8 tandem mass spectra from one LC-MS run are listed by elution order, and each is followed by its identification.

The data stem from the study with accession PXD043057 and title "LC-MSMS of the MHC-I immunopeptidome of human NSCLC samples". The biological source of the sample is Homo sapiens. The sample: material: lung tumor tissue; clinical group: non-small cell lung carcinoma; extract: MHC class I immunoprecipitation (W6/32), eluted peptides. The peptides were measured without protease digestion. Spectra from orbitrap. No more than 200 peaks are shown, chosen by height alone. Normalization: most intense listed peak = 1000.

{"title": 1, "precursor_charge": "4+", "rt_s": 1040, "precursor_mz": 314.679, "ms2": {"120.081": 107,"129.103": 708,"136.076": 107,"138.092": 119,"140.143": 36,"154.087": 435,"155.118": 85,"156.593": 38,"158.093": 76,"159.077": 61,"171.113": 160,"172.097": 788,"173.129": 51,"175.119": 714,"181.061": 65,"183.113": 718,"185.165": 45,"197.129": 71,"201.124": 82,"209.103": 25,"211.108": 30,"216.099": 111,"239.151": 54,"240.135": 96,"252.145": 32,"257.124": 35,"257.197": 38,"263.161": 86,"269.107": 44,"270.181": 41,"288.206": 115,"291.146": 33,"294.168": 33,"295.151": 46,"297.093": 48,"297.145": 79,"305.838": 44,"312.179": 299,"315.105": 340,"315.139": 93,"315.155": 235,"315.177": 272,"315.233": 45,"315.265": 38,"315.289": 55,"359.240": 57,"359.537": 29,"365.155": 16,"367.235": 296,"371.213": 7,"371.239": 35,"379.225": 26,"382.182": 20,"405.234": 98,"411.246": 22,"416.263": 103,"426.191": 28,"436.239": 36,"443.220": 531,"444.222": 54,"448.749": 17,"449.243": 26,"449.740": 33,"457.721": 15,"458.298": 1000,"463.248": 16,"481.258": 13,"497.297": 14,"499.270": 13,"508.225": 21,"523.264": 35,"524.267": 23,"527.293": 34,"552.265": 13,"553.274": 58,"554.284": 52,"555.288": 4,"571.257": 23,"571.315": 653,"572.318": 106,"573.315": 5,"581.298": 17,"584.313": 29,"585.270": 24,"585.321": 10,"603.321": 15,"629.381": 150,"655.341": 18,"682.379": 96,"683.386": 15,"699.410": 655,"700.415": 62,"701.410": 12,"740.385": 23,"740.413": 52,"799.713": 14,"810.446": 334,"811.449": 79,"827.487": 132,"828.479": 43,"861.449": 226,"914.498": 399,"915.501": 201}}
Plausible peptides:
#1 EVLSQKKMHR 99%
Formula: C53H94N18O15S; Monoisotopic mass: 1254.6867 Da; Order not shown by the fragments: E1-L3, S4-Q5
Ions assigned:
m/z 175.12: y1
m/z 312.18: y2
m/z 156.59: y2^2+
m/z 443.22: y3
m/z 571.32: y4
m/z 699.41: y5
m/z 914.50: y7
m/z 158.09: y1-NH3
m/z 294.17: y2-H2O
m/z 295.15: y2-NH3
m/z 426.19: y3-NH3
m/z 554.28: y4-NH3
m/z 682.38: y5-NH3
m/z 810.45: y6-NH3
m/z 448.75: y7-H2O^2+
m/z 449.24: y7-NH3^2+
m/z 211.11: b2-H2O
m/z 201.12: a2
m/z 444.22: y3 isotope
m/z 555.29: y4-NH3 isotope
m/z 572.32: y4 isotope
m/z 683.39: y5-NH3 isotope
m/z 700.42: y5 isotope
m/z 811.45: y6-NH3 isotope
m/z 915.50: y7 isotope

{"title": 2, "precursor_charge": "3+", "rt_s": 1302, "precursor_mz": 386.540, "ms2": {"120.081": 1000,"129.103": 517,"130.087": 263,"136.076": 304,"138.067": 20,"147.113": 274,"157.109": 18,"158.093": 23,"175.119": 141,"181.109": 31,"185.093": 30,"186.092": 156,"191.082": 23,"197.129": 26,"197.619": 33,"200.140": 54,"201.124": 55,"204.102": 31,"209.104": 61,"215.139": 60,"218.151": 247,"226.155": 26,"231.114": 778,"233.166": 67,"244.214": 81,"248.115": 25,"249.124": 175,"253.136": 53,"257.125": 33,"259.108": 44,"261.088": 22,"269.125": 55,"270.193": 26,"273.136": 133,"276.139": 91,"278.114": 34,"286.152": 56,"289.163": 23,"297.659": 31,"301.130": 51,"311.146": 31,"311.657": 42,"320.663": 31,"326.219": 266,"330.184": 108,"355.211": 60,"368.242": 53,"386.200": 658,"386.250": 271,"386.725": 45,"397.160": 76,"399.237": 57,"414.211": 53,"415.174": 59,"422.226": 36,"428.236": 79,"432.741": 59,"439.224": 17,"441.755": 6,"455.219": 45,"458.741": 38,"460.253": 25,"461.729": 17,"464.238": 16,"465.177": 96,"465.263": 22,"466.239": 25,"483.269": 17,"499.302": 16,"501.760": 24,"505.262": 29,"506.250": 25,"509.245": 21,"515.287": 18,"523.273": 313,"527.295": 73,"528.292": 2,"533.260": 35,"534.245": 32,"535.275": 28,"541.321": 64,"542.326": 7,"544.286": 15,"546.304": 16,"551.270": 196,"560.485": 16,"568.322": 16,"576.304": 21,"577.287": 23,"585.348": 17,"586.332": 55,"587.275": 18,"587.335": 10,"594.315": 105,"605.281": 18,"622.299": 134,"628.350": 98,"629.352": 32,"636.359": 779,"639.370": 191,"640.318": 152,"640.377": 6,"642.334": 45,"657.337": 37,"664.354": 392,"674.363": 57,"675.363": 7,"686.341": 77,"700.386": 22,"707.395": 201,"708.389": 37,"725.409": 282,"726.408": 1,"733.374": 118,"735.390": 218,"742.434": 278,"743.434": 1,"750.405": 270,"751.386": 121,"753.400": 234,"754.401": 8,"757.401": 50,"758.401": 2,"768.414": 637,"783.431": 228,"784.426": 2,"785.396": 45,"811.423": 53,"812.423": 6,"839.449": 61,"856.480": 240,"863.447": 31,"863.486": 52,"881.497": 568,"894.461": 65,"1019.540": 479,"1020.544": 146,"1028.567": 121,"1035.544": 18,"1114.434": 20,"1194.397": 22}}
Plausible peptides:
#1 EFIERQHAK 99%
Formula: C51H80N16O15; Monoisotopic mass: 1156.5989 Da; Order not shown by the fragments: none
Ions assigned:
m/z 147.11: y1
m/z 218.15: y2
m/z 355.21: y3
m/z 483.27: y4
m/z 639.37: y5
m/z 768.41: y6
m/z 881.50: y7
m/z 1028.57: y8
m/z 129.10: y1-H2O
m/z 130.09: y1-NH3
m/z 200.14: y2-H2O
m/z 201.12: y2-NH3
m/z 466.24: y4-NH3
m/z 750.41: y6-H2O
m/z 751.39: y6-NH3
m/z 863.49: y7-H2O
m/z 432.74: y7-NH3^2+
m/z 259.11: b2-H2O
m/z 657.34: b5-H2O
m/z 785.40: b6-H2O
m/z 461.73: b7-H2O^2+
m/z 249.12: a2
m/z 399.24: internal IER
m/z 414.21: internal ERQ
m/z 422.23: internal RQH
m/z 527.30: internal IERQ
m/z 546.30: internal FIER
m/z 551.27: internal ERQH
m/z 120.08: imm(F)
m/z 640.38: y5 isotope

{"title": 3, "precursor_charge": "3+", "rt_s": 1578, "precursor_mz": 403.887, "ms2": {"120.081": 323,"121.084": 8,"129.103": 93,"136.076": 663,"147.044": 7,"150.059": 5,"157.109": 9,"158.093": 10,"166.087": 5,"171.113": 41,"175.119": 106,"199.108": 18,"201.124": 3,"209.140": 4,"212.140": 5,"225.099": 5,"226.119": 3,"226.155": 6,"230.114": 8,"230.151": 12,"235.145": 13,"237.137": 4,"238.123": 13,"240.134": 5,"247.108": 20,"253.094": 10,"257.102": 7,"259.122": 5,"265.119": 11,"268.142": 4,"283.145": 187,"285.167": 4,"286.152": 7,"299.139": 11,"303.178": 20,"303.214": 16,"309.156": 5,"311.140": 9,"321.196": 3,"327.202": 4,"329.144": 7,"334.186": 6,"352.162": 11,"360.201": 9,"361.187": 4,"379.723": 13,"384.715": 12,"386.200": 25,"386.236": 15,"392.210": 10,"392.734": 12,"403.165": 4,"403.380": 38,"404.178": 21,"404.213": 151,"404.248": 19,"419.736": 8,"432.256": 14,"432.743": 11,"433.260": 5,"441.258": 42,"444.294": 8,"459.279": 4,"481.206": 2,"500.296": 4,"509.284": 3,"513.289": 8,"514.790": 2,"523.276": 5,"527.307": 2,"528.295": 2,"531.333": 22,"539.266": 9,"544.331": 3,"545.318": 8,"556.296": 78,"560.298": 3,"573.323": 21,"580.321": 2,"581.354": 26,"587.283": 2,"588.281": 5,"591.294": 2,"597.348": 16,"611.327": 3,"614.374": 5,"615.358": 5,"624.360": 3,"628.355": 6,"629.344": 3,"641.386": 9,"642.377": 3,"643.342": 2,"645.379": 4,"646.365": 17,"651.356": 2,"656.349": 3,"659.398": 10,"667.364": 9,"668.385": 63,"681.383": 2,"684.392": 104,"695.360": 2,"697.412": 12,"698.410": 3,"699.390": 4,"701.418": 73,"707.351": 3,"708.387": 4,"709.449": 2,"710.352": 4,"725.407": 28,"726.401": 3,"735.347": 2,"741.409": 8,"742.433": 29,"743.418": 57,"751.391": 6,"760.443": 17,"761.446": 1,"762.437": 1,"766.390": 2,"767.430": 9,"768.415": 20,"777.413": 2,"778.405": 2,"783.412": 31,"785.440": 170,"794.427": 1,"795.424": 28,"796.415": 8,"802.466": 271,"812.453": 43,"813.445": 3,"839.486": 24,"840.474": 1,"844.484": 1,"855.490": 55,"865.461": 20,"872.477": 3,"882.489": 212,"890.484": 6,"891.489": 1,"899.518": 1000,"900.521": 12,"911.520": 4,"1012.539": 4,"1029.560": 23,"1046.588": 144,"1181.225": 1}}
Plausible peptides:
#1 YFPTKNRQR 99%
Formula: C54H84N18O14; Monoisotopic mass: 1208.6414 Da; Order not shown by the fragments: none
Ions assigned:
m/z 175.12: y1
m/z 303.18: y2
m/z 459.28: y3
m/z 573.32: y4
m/z 701.42: y5
m/z 802.47: y6
m/z 899.52: y7
m/z 1046.59: y8
m/z 311.14: b2
m/z 157.11: y1-H2O
m/z 158.09: y1-NH3
m/z 285.17: y2-H2O
m/z 286.15: y2-NH3
m/z 556.30: y4-NH3
m/z 684.39: y5-NH3
m/z 785.44: y6-NH3
m/z 392.73: y6-H2O^2+
m/z 882.49: y7-NH3
m/z 441.26: y7-H2O^2+
m/z 1029.56: y8-NH3
m/z 514.79: y8-H2O^2+
m/z 283.15: a2
m/z 171.11: internal PT-CO
m/z 199.11: internal PT
m/z 212.14: internal TK-H2O
m/z 230.15: internal TK
m/z 327.20: internal PTK
m/z 500.30: internal TKNR
m/z 527.31: internal KNRQ
m/z 597.35: internal PTKNR
m/z 725.41: internal PTKNRQ
m/z 120.08: imm(F)
m/z 136.08: imm(Y)
m/z 121.08: imm(F) isotope
m/z 900.52: y7 isotope

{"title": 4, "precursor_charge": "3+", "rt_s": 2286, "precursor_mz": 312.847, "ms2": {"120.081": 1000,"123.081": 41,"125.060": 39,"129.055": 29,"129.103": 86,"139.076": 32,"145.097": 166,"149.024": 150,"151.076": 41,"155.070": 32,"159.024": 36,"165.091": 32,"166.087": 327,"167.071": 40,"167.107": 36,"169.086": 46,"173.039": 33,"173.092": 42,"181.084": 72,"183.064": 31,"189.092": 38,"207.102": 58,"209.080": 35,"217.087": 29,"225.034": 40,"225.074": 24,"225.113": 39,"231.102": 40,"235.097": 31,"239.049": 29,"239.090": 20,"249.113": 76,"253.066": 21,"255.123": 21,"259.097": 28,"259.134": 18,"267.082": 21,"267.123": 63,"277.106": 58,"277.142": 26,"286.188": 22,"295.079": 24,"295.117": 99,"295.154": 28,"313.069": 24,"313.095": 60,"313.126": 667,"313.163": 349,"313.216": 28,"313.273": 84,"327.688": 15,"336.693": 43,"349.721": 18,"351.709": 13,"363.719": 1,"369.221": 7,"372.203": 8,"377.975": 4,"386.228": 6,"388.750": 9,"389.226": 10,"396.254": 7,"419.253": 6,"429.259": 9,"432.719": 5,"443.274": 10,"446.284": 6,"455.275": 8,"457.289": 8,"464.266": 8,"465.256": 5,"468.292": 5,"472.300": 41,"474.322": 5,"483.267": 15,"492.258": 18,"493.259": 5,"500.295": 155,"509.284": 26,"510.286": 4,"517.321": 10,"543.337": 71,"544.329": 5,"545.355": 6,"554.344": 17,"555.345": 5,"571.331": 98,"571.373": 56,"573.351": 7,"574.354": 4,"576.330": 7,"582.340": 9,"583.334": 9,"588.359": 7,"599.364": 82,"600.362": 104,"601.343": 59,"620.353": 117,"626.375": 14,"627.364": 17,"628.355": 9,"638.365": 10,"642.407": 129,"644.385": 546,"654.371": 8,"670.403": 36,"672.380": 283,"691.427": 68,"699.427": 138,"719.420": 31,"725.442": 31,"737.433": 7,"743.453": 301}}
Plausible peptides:
#1 TAKRSGAVF 90%
Formula: C41H69N13O12; Monoisotopic mass: 935.5189 Da; Order not shown by the fragments: T1-A2, K3-R4, S5-G6
Ions assigned:
m/z 166.09: y1
m/z 173.09: b2
m/z 457.29: b4
m/z 601.34: b6
m/z 672.38: b7
m/z 336.69: b7^2+
m/z 386.23: b8^2+
m/z 583.33: b6-H2O
m/z 654.37: b7-H2O
m/z 327.69: b7-H2O^2+
m/z 145.10: a2
m/z 573.35: a6
m/z 644.39: a7
m/z 372.20: internal RSGA
m/z 429.26: internal KRSG
m/z 443.27: internal AKRS
m/z 120.08: imm(F)
m/z 574.35: a6 isotope

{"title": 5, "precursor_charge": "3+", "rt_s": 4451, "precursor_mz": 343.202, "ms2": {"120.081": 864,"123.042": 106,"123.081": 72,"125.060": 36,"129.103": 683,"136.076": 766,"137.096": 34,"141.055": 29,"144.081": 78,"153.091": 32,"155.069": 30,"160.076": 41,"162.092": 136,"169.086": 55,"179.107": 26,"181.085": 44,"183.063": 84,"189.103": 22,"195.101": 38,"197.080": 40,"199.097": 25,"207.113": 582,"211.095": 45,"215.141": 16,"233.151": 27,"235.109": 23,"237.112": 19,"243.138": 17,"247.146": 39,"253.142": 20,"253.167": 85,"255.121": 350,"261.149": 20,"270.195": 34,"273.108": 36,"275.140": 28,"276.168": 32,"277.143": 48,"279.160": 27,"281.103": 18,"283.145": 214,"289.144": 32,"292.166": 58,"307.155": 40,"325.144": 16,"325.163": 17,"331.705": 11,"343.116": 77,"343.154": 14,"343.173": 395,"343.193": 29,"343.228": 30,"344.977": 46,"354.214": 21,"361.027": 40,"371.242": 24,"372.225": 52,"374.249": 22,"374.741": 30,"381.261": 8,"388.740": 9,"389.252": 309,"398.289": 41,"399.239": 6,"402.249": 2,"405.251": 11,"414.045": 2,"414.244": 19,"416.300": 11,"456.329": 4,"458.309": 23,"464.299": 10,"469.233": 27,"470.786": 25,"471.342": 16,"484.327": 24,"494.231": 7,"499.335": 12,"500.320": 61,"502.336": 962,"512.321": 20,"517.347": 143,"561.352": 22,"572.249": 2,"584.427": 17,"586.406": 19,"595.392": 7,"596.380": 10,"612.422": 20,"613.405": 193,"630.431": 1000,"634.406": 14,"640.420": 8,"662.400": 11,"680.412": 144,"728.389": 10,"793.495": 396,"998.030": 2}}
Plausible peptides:
#1 SFYKIRTI 99%
Formula: C49H78N12O12; Monoisotopic mass: 1026.5862 Da; Order not shown by the fragments: T7-I8
Ions assigned:
m/z 233.15: y2
m/z 389.25: y3
m/z 502.34: y4
m/z 630.43: y5
m/z 793.50: y6
m/z 470.79: y7^2+
m/z 235.11: b2
m/z 215.14: y2-H2O
m/z 371.24: y3-H2O
m/z 372.23: y3-NH3
m/z 484.33: y4-H2O
m/z 612.42: y5-H2O
m/z 613.41: y5-NH3
m/z 388.74: y6-NH3^2+
m/z 255.12: b4-NH3^2+
m/z 207.11: a2
m/z 270.20: internal IR
m/z 292.17: internal YK
m/z 398.29: internal KIR
m/z 405.25: internal YKI
m/z 499.34: internal KIRT
m/z 561.35: internal YKIR
m/z 120.08: imm(F)
m/z 136.08: imm(Y)

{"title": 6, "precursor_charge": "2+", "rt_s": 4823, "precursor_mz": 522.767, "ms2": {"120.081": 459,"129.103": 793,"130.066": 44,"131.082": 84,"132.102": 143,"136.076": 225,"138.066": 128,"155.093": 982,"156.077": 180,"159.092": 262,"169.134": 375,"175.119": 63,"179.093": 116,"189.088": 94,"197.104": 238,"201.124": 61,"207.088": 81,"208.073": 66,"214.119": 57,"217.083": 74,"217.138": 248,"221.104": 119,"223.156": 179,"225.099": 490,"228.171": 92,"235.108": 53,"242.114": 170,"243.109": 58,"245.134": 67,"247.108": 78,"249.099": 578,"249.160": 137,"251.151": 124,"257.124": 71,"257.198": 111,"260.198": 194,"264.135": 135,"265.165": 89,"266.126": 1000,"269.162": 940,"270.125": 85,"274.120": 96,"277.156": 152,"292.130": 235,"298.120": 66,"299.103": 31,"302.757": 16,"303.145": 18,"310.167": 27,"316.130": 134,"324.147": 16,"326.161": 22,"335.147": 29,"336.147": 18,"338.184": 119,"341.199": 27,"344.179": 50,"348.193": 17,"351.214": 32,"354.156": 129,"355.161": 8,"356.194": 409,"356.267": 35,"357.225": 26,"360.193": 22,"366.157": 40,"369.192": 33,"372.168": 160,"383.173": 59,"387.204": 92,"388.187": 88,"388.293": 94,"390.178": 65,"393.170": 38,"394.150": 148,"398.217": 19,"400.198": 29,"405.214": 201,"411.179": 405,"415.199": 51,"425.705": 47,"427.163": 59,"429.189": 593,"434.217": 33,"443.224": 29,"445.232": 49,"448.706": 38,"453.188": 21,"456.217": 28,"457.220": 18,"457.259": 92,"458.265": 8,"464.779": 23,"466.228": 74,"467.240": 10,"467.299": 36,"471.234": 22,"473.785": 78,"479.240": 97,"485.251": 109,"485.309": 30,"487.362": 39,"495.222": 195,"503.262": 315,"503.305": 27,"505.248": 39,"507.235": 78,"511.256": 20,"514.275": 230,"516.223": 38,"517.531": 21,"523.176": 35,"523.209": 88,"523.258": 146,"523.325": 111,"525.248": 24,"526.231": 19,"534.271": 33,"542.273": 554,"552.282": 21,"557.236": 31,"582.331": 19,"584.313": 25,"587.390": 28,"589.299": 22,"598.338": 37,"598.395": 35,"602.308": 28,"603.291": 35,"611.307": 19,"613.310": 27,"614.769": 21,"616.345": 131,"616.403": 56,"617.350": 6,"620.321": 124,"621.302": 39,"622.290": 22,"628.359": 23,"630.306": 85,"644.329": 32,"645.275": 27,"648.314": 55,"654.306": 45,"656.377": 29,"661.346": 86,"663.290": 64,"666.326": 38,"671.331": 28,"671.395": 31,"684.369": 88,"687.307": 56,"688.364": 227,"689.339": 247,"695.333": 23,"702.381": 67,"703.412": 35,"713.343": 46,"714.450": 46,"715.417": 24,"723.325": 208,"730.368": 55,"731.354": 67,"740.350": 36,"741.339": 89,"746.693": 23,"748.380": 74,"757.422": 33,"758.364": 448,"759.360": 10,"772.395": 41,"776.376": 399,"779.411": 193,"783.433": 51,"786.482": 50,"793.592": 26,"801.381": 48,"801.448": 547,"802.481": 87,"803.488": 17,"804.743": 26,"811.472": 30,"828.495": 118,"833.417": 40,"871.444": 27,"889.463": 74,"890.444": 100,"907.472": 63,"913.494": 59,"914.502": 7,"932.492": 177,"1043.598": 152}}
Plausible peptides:
#1 HQYIFSHI 99%
Formula: C50H69N13O12; Monoisotopic mass: 1043.5189 Da; Order not shown by the fragments: none
Ions assigned:
m/z 132.10: y1
m/z 269.16: y2
m/z 356.19: y3
m/z 503.26: y4
m/z 616.35: y5
m/z 779.41: y6
m/z 907.47: y7
m/z 266.13: b2
m/z 429.19: b3
m/z 542.27: b4
m/z 689.34: b5
m/z 776.38: b6
m/z 251.15: y2-H2O
m/z 338.18: y3-H2O
m/z 485.25: y4-H2O
m/z 598.34: y5-H2O
m/z 889.46: y7-H2O
m/z 890.44: y7-NH3
m/z 445.23: y7-H2O^2+
m/z 249.10: b2-NH3
m/z 411.18: b3-H2O
m/z 525.25: b4-NH3
m/z 671.33: b5-H2O
m/z 758.36: b6-H2O
m/z 448.71: b7-NH3^2+
m/z 514.28: a4
m/z 661.35: a5
m/z 748.38: a6
m/z 348.19: internal IFS
m/z 354.16: internal FSH-H2O
m/z 372.17: internal FSH
m/z 405.21: internal QYI
m/z 511.26: internal YIFS
m/z 552.28: internal QYIF
m/z 120.08: imm(F)
m/z 136.08: imm(Y)
m/z 355.16: internal FSH-H2O isotope
m/z 617.35: y5 isotope

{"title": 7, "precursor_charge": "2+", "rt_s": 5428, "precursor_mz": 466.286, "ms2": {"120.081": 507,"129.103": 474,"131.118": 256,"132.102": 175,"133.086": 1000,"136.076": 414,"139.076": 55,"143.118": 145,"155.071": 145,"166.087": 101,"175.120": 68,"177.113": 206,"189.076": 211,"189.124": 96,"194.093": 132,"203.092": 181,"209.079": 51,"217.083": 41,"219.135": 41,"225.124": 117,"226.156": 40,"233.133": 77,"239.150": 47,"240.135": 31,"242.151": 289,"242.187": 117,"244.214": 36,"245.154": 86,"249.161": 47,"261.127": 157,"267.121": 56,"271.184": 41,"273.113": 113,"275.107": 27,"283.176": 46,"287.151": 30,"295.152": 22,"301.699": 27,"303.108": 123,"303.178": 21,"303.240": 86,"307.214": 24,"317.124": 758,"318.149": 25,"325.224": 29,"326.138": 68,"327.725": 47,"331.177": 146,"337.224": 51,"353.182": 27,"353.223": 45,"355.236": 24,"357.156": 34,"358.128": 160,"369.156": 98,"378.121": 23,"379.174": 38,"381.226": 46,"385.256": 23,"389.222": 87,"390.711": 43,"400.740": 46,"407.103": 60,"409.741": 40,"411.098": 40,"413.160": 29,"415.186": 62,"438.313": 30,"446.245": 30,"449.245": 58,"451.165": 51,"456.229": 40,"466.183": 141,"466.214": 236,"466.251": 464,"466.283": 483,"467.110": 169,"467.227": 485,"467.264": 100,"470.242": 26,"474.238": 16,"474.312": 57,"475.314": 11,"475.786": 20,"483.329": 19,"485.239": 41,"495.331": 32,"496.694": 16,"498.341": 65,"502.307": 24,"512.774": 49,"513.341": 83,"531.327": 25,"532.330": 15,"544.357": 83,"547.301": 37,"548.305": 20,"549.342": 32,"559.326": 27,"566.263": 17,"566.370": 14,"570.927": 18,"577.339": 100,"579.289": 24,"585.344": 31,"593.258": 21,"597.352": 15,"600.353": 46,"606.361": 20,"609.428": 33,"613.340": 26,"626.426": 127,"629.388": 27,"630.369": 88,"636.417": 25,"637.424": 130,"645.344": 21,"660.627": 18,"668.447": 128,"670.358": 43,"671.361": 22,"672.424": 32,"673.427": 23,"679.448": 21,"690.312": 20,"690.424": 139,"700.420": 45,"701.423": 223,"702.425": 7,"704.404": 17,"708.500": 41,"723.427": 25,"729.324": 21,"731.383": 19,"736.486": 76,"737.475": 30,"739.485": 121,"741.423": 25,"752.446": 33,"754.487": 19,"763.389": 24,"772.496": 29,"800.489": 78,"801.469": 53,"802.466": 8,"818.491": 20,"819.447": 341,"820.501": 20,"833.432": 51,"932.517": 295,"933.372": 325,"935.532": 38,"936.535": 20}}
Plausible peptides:
#1 LQLKM(ox)IGI 90%
Formula: C42H78N10O11S; Monoisotopic mass: 930.5572 Da; Order not shown by the fragments: none
Ions assigned:
m/z 132.10: y1
m/z 189.12: y2
m/z 449.25: y4
m/z 577.34: y5
m/z 690.42: y6
m/z 409.74: y7^2+
m/z 242.15: b2
m/z 355.24: b3
m/z 483.33: b4
m/z 630.37: b5
m/z 400.74: b7^2+
m/z 513.34: y5-CH4SO
m/z 626.43: y6-CH4SO
m/z 754.49: y7-CH4SO
m/z 225.12: b2-NH3
m/z 337.22: b3-H2O
m/z 566.37: b5-CH4SO
m/z 613.34: b5-NH3
m/z 679.45: b6-CH4SO

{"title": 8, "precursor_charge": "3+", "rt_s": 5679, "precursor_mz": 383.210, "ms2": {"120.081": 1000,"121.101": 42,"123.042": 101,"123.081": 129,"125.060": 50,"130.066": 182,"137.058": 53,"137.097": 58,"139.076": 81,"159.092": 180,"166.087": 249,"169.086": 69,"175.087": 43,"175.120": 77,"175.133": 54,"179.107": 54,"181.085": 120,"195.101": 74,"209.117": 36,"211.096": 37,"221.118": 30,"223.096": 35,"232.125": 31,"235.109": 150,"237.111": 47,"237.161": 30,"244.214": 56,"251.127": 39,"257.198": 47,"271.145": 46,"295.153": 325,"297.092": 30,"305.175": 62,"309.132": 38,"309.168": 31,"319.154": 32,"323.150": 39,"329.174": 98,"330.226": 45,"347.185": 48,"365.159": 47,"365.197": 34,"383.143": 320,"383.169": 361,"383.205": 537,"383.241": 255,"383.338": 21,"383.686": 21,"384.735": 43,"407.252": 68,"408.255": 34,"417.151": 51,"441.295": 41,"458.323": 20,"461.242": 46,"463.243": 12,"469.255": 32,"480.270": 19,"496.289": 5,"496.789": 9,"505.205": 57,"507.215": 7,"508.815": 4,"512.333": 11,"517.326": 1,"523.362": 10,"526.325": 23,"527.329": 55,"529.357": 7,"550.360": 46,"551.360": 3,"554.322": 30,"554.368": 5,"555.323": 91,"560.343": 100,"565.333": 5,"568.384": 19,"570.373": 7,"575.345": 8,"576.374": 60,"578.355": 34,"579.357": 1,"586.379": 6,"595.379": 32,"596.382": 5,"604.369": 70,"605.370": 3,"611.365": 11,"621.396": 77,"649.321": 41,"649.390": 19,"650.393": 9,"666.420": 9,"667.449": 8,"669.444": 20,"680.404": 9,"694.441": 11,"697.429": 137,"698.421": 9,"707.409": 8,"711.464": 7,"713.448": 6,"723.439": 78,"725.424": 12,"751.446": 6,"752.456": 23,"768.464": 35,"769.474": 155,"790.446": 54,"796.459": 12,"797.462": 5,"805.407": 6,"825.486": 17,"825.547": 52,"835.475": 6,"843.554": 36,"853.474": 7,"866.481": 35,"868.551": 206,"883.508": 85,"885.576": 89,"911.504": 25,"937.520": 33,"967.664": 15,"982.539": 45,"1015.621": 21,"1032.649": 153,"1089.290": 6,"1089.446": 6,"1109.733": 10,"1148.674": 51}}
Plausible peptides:
#1 RVGKHFWAF 98%
Formula: C57H78N16O10; Monoisotopic mass: 1146.6087 Da; Order not shown by the fragments: R1-K4
Ions assigned:
m/z 166.09: y1
m/z 441.30: b4
m/z 578.36: b5
m/z 725.42: b6
m/z 911.50: b7
m/z 982.54: b8
m/z 120.08: b2-NH3^2+
m/z 560.34: b5-H2O
m/z 707.41: b6-H2O
m/z 550.36: a5
m/z 697.43: a6
m/z 883.51: a7
m/z 159.09: imm(W)
m/z 551.36: a5 isotope
m/z 579.36: b5 isotope